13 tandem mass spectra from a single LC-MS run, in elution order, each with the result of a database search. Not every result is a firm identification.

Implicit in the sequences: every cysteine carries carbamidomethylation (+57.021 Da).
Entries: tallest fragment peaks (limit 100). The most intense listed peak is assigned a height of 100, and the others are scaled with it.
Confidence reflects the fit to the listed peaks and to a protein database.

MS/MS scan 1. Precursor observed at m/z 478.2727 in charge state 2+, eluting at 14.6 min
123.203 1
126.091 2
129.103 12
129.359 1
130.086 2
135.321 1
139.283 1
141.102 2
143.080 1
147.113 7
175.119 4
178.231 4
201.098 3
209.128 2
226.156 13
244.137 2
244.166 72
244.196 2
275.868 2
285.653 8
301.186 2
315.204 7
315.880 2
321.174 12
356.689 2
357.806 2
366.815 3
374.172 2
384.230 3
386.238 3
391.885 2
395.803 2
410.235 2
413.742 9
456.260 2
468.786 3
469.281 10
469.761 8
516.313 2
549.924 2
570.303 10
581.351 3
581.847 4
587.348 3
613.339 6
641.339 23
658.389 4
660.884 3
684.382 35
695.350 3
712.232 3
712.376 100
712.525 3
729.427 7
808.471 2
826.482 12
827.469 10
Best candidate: RSTPQAAPK (0.75)
Measured neutral mass: 954.531 Da
Assignments:
b7	712.38
y2	244.17
a7	684.38
b6	641.34
y2-H2O	226.16
b6++	321.17
y1-H2O	129.10
b5	570.30
parent-NH3++	469.76
b5++	285.65
y1	147.11
y3	315.20
b7-NH3	695.35
y4	386.24
b7++	356.69
b2	244.14
y1-NH3	130.09
AA internal	143.08

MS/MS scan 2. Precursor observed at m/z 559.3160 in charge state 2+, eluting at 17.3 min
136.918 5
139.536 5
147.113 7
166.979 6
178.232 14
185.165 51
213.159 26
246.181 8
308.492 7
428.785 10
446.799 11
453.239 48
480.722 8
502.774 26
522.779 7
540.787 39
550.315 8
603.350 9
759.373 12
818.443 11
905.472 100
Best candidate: LVSSQDKNVK (0.95)
Explained intensity: 70%
Bonds covered: 6 of 9
Measured neutral mass: 1116.617 Da
Assignments:
y8	905.47
a2	185.17
y8++	453.24
y9++	502.77
b2	213.16
y7	818.44
y5	603.35
parent-H2O++	550.32
y2	246.18
y1	147.11

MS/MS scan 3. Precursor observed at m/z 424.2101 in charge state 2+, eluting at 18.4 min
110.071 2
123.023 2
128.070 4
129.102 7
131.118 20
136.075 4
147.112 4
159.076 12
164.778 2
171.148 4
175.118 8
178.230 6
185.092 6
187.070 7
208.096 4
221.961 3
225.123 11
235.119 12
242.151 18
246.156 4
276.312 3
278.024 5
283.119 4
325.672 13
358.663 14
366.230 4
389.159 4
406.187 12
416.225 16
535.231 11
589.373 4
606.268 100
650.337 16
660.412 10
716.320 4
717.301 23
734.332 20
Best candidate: LQAECAR (0.99)
Explained intensity: 57%
Bonds covered: 6 of 6
Measured neutral mass: 846.406 Da
Assignments:
y5	606.27
y6-NH3	717.30
y6	734.33
b2	242.15
y6-H2O++	358.66
y3	406.19
b2-NH3	225.12
y4	535.23
y1	175.12
y2	246.16
y3-NH3	389.16
y6-H2O	716.32

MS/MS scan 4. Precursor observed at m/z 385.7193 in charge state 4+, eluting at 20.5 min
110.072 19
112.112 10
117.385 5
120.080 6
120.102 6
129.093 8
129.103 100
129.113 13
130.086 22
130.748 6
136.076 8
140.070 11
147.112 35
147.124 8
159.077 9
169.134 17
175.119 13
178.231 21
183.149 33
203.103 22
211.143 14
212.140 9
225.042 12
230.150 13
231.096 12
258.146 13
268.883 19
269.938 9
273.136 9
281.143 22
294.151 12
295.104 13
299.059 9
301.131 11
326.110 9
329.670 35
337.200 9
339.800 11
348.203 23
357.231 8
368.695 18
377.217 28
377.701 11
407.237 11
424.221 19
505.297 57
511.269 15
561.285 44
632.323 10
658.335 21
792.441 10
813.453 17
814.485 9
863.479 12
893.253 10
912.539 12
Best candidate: TEATKPVAARPEAAK (0.90)
Explained intensity: 34%
Bonds covered: 6 of 14
Measured neutral mass: 1538.848 Da
Assignments:
y1-H2O	129.10
y10++	505.30
y1	147.11
y1-NH3	130.09
a2	203.10
y8	813.45
immonium R	129.11
y5++	258.15
y9	912.54
b2	231.10
y8++	407.24
y10+++	337.20

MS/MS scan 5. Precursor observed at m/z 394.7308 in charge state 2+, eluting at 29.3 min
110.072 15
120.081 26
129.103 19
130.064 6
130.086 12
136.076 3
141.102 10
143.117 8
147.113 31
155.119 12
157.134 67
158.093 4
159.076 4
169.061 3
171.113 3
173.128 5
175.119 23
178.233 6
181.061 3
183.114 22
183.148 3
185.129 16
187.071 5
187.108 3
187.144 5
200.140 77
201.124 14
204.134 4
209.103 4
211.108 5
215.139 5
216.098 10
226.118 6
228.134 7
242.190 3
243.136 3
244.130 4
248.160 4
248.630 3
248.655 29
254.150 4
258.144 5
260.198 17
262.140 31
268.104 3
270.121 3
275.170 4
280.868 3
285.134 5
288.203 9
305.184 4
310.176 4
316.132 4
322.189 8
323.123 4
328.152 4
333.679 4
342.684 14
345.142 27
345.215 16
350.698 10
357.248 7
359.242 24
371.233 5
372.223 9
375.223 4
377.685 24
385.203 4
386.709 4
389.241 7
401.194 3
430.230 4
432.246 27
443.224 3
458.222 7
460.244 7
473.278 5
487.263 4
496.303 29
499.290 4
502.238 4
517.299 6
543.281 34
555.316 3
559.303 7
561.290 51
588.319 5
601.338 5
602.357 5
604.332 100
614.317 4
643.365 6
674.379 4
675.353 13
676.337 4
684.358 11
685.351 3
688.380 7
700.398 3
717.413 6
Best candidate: ALSQEIK (0.95)
Explained intensity: 29%
Bonds covered: 6 of 6
Measured neutral mass: 787.447 Da
Assignments:
y5	604.33
a2	157.13
y1	147.11
SQE internal	345.14
y1-H2O	129.10
y2	260.20
b2	185.13
y1-NH3	130.09
y6-NH3++	350.70
y3	389.24
y6	717.41
y4	517.30
y3-H2O	371.23
y4-H2O	499.29
b3-H2O	254.15

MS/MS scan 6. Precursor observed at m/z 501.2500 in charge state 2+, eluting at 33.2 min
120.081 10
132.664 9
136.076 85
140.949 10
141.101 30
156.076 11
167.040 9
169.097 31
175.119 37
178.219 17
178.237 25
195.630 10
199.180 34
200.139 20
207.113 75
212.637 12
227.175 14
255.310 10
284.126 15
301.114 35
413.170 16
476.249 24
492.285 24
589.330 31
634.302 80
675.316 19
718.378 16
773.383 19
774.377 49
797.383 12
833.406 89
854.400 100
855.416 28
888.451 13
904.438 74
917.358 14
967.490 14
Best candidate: PADEISVDR (0.90)
Explained intensity: 32%
Bonds covered: 6 of 8
Measured neutral mass: 1000.485 Da
Assignments:
y7	833.41
y8	904.44
y1	175.12
b2	169.10
y5	589.33
a2	141.10
y4	476.25
y6	718.38
b4	413.17
b3	284.13

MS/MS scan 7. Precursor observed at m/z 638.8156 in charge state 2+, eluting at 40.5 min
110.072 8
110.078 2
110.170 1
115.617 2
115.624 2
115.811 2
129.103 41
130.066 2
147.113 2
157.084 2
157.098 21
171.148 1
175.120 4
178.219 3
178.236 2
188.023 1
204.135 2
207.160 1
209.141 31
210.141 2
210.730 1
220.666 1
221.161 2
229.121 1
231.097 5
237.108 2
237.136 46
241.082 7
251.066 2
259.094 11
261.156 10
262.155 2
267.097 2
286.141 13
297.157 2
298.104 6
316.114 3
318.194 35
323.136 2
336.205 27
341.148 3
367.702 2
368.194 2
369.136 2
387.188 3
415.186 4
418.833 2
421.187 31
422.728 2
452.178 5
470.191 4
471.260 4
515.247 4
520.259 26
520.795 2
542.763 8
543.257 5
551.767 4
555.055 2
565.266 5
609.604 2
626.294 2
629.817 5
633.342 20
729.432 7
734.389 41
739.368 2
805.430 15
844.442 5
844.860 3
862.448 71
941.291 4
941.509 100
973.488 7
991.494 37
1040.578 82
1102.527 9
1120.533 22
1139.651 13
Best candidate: GVEEGATLVCGGK (0.99)
Explained intensity: 49%
Bonds covered: 11 of 12
Measured neutral mass: 1275.617 Da
Assignments:
y9	862.45
a2	129.10
y7	734.39
y10	991.49
y4	421.19
y5	520.26
y11	1120.53
b2	157.10
y6	633.34
y8	805.43
b3	286.14
EE internal	259.09
y3	261.16
y11-H2O	1102.53
EE-H2O internal	241.08
y10-H2O	973.49
EEG-H2O internal	298.10
y9-H2O	844.44
EE-CO internal	231.10
parent-H2O++	629.82
b4	415.19
y11-H2O++	551.77
EEG internal	316.11
a4	387.19
b8-H2O	739.37
y9-H2O++	422.73
y1	147.11
y2	204.14
y7++	367.70
VE internal	229.12

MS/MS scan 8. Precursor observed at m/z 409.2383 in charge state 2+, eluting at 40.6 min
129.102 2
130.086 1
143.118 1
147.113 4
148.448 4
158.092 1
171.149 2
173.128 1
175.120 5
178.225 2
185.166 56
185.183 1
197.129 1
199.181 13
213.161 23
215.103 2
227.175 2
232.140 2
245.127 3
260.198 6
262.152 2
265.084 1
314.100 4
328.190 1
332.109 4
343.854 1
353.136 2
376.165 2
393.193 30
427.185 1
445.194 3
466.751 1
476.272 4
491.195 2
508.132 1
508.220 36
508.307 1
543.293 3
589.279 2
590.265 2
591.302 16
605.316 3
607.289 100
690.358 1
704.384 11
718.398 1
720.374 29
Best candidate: none found
Measured neutral mass: 816.462 Da

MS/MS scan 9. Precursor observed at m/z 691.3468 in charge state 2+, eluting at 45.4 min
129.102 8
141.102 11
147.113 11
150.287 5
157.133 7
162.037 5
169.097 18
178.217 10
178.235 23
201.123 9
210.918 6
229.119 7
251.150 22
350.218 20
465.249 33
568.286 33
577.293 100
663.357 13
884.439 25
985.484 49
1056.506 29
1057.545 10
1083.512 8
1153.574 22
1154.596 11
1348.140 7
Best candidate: LDPATGSLYTSEK (0.90)
Explained intensity: 64%
Bonds covered: 5 of 12
Measured neutral mass: 1380.679 Da
Assignments:
y11++	577.29
y9	985.48
y11-H2O++	568.29
y10	1056.51
y8	884.44
y11	1153.57
PA internal	169.10
y1	147.11
PA-CO internal	141.10
a2	201.12
y1-H2O	129.10
b2	229.12

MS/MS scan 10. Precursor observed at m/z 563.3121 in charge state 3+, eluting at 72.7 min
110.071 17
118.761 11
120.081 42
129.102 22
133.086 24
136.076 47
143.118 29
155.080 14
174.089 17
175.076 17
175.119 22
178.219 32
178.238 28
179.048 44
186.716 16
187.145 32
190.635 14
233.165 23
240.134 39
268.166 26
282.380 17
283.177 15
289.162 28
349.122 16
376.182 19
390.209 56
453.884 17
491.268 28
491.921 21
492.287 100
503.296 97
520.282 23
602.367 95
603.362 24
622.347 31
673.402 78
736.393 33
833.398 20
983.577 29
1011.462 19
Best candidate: GSIYVGGAPNVAVLTGGR (0.90)
Explained intensity: 48%
Bonds covered: 8 of 17
Measured neutral mass: 1686.914 Da
Assignments:
y10++	492.29
y5	503.30
y6	602.37
y7	673.40
y4	390.21
immonium Y	136.08
b3-H2O	240.13
y10	983.58
y3	289.16
b5	520.28
y1	175.12

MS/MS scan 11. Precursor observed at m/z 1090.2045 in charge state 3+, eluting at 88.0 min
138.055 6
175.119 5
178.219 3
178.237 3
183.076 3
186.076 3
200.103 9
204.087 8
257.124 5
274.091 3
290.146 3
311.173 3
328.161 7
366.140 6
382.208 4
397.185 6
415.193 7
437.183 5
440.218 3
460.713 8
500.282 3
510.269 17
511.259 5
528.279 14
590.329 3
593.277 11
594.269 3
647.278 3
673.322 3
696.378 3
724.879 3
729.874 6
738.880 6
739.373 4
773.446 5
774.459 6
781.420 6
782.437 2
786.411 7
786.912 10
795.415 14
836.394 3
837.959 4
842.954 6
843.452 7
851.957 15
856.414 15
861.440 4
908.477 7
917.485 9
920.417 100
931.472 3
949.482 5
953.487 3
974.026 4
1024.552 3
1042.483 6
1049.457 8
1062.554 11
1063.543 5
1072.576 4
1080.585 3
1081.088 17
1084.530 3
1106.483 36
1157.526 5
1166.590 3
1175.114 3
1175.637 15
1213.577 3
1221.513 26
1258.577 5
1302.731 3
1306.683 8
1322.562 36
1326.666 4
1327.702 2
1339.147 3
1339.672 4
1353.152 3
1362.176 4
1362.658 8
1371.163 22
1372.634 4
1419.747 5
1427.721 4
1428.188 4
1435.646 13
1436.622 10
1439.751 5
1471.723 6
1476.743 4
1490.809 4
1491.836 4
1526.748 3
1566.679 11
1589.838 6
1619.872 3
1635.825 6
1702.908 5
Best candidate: AQQSLPELSNHASILIMLTDGEPTEGVM(ox)DR (0.99)
Explained intensity: 69%
Bonds covered: 18 of 29
Measured neutral mass: 3267.592 Da
Assignments:
y8	920.42
y10	1106.48
y12	1322.56
y11	1221.51
y25++	1371.16
b5-H2O	510.27
y8-CH4SO	856.41
b16++	851.96
b5	528.28
b15++	795.42
y13	1435.65
y14	1566.68
y5	593.28
b15-NH3++	786.91
b2	200.10
b17++	917.49
y9	1049.46
y25-NH3++	1362.66
y8++	460.71
b17-H2O++	908.48
b15-H2O++	786.41
b3	328.16
b16-NH3++	843.45
b4	415.19
y10-CH4SO	1042.48
b4-H2O	397.19
b14++	738.88
b14-H2O++	729.87
b16-H2O++	842.95
b15	1589.84
y3	437.18
y1	175.12
b5-NH3	511.26
b16	1702.91
QQ internal	257.12
b14	1476.74
y26++	1427.72
b18++	974.03
y25-H2O++	1362.18
b19++	1024.55
a5	500.28
b13-H2O++	673.32
b22-NH3++	1166.59
parent-NH3+++	1084.53
b2-NH3	183.08
y17++	953.49
b22++	1175.11
y28-NH3++	1526.75
y2	290.15

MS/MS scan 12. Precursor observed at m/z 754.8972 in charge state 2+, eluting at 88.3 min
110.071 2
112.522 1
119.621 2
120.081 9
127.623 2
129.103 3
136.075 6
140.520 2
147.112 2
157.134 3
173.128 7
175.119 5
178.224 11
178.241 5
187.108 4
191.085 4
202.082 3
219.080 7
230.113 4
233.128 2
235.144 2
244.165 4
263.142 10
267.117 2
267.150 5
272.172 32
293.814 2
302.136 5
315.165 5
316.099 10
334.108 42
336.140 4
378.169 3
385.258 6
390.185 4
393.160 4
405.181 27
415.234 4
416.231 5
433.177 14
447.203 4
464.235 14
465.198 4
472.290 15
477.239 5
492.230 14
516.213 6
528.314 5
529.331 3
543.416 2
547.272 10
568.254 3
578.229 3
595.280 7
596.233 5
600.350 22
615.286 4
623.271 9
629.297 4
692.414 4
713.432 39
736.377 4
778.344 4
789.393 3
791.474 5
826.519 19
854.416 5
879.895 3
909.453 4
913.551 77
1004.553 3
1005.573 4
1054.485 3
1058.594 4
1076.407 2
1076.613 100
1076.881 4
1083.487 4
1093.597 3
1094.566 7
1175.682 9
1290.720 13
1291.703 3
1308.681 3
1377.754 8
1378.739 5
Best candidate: MSDVYSILQSIPR (0.99)
Explained intensity: 66%
Bonds covered: 12 of 12
Measured neutral mass: 1507.780 Da
Assignments:
y9	1076.61
y8	913.55
b3	334.11
y6	713.43
y2	272.17
a4	405.18
y5	600.35
y7	826.52
y4	472.29
b4	433.18
y11	1290.72
b3-H2O	316.10
VY internal	263.14
y10	1175.68
y12	1377.75
b2	219.08
y3	385.26
immonium Y	136.08
y1	175.12
SDV internal	302.14
b5	596.23
a2	191.09
b7-H2O	778.34
y9-H2O	1058.59
SDVY internal	465.20
b8	909.45
b5-H2O	578.23
DVY internal	378.17
VY-CO internal	235.14

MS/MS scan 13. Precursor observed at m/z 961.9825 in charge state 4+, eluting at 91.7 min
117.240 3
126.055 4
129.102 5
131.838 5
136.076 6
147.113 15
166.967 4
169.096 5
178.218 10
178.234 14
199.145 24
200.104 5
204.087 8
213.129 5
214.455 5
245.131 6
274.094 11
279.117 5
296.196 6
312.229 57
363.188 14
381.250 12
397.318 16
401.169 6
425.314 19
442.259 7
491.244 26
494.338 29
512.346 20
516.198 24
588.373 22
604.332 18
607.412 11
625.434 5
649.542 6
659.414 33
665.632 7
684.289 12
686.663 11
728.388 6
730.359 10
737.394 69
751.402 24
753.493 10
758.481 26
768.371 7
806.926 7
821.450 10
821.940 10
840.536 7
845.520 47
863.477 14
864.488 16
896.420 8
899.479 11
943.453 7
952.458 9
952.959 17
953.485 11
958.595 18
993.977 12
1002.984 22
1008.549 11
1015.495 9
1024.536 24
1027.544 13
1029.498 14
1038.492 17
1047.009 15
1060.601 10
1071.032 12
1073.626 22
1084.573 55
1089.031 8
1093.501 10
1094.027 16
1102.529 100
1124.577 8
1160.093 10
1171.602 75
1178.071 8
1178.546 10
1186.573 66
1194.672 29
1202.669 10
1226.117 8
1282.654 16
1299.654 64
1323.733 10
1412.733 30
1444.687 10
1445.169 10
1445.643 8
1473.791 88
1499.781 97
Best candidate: APSVDVEM(ox)TSYCLLAHLTAQPAPSSEDLSVATQIVK (0.90)
Explained intensity: 41%
Bonds covered: 14 of 35
Measured neutral mass: 3843.901 Da
Assignments:
b20++	1102.53
y14	1473.79
y14++	737.39
b22++	1186.57
y8	845.52
y6	659.41
y7	758.48
PSSED internal	516.20
y10	1073.63
b18++	1002.98
y5	588.37
y9	958.60
b19++	1038.49
b17++ M+1	952.96
b20-NH3++	1094.03
y1	147.11
b19-H2O++	1029.50
b18-H2O++	993.98
b20-H2O++	1093.50
y16++	821.45
y11	1202.67
b17++	952.46
b22-NH3++	1178.07
b23-H2O++	1226.12
b17-H2O++	943.45
PSSE internal	401.17
y14-H2O++	728.39
immonium Y	136.08
b2	169.10
y1-H2O	129.10
Probably mixed in: VVLISLQSGYLFIQTDK [z=2] - b2 199.15, b3 312.23, y3 363.19, b4 425.31, b5 512.35, y5 604.33, b6 625.43, y6 751.40, b7 753.49, y7 864.49, y9 1084.57, y10 1171.60, y13 1499.78

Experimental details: Digest: trypsin. Spectra were recorded on Orbitrap Fusion Lumos using HCD fragmentation.